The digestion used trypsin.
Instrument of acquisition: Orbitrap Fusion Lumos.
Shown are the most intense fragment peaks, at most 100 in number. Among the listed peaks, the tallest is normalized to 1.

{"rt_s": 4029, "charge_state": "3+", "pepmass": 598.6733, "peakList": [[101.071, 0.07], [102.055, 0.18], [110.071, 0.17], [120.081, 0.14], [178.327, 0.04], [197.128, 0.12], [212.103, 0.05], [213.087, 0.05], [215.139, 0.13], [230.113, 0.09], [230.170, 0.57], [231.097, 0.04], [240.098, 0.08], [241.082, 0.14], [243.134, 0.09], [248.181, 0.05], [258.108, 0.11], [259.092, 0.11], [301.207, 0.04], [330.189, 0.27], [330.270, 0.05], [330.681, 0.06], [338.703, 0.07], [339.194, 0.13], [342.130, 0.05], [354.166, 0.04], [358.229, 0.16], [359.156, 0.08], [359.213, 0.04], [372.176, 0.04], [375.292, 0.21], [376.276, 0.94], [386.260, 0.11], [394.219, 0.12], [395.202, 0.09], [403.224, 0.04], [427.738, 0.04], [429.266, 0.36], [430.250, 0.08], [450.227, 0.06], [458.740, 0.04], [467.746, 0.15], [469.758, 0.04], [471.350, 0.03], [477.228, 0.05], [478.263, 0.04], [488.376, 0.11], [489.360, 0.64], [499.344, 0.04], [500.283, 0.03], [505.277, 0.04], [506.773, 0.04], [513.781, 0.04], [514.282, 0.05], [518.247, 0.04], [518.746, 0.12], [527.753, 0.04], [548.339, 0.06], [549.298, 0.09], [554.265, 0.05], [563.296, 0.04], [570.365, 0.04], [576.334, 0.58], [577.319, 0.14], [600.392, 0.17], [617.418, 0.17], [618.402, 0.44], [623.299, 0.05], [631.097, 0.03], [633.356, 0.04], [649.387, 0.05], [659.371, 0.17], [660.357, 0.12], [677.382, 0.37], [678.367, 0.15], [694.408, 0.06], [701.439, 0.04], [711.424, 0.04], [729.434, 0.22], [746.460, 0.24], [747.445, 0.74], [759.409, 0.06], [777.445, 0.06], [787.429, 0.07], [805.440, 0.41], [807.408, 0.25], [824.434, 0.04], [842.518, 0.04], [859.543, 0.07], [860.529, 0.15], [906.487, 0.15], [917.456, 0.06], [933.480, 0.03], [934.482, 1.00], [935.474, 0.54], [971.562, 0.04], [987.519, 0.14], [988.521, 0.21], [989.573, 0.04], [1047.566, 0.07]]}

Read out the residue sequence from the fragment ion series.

With a charge of 3+, the precursor at m/z 598.6733 amounts to 1792.998 Da as a neutral molecule.

y ladder from the C-terminus, baseline water + proton = 19.018:
y1 376.276: +357.258 = K(+229.16)
y2 489.360: +113.084 = L/I
y3 618.402: +129.042 = E
y4 747.445: +129.043 = E
y5 860.529: +113.084 = L/I
y6 989.573: +129.044 = perhaps E
MH+ minus the last y ion: 804.43 = a gap, not read here

b series read N-terminus first; origin at a proton (1.007):
b1 358.229: +357.222 = Q with the terminal +229.16
b2 429.266: +71.037 = A
b3 576.334: +147.068 = F
b4 677.382: +101.048 = T
b5 805.440: +128.058 = Q
b6 934.482: +129.042 = perhaps E
b7 1047.566: +113.084 = L/I

Combined: [+229.1629]-QAFTQ[129.042]LEELK[+229.1629]. These steps give only the mass of each gap. Each L may be isoleucine.

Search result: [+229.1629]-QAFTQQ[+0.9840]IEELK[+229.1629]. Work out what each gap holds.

Q[+0.9840] weighs 129.043, for the gap of 129.042.
Whole peptide: calculated 1792.998 Da, measured 1792.998.

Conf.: 0.99
Fragment ions: 101.071: immonium Q, 102.055: immonium E, 120.081: immonium F, 212.103: internal TQ-H2O, 215.139: internal Q[+0.9840]I-CO, 230.113: internal TQ, 230.170: whole tag, 231.097: internal EE-CO, 241.082: internal EE-H2O, 243.134: internal Q[+0.9840]I, 258.108: internal QQ[+0.9840], 259.092: internal EE, 354.166: internal Q[+0.9840]IE-H2O, 358.229: b1, 359.156: internal TQQ[+0.9840], 372.176: internal Q[+0.9840]IE, 376.276: y1, 429.266: b2, 471.350: y2-H2O, 489.360: y2, 548.339: a3, 576.334: b3, 600.392: y3-H2O, 618.402: y3, 649.387: a4, 659.371: b4-H2O, 660.357: b4-NH3, 677.382: b4, 729.434: y4-H2O, 747.445: y4, 777.445: a5, 787.429: b5-H2O, 805.440: b5, 842.518: y5-H2O, 860.529: y5, 906.487: a6, 917.456: b6-NH3, 934.482: b6, 971.562: y6-H2O, 989.573: y6, 1047.566: b7